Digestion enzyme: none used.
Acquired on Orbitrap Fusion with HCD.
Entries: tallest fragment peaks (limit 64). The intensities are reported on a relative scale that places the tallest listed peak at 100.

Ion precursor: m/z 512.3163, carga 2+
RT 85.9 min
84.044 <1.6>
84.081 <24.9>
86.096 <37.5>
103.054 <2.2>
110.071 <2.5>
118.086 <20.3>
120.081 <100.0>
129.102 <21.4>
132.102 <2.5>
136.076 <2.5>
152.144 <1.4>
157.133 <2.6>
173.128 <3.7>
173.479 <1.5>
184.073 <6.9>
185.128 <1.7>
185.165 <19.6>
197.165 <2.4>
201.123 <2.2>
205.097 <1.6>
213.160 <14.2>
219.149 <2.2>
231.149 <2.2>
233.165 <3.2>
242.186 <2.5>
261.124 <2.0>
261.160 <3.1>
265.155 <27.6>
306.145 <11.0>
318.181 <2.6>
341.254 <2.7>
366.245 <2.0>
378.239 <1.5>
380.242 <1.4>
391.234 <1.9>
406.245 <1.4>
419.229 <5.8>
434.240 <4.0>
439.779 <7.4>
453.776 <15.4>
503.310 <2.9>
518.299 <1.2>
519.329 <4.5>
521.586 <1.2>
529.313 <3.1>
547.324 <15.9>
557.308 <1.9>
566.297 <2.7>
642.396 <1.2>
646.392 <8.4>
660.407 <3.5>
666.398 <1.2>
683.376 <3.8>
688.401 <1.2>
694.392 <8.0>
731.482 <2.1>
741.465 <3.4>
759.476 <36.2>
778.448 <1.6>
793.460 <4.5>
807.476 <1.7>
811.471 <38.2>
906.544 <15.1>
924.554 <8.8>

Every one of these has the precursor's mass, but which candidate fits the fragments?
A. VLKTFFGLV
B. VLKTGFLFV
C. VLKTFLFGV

Answer: B, VLKTGFLFV. A count of matched b and y ions gives 10 for A, 13 for B and 9 for C.

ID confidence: 99%
Fragment matches: y1 (118.086), y2 (265.155), y3 (378.239), y6 (683.376), y7 (811.471), y8 (924.554), b2 (213.160), b3 (341.254), b6 (646.392), b7 (759.476), b7(2+) (380.242), b8 (906.544), b8(2+) (453.776), y7-18 (793.460), b7-18 (741.465), a2 (185.165), a7 (731.482), p-18(2+) (503.310), int GF (205.097), int FL-28 (233.165), int LK (242.186), int FL (261.160), int TGF (306.145), int GFL (318.181), int TGFL (419.229), int KTGF (434.240), K-17 immonium (84.081), L/I immonium (86.096), F immonium (120.081)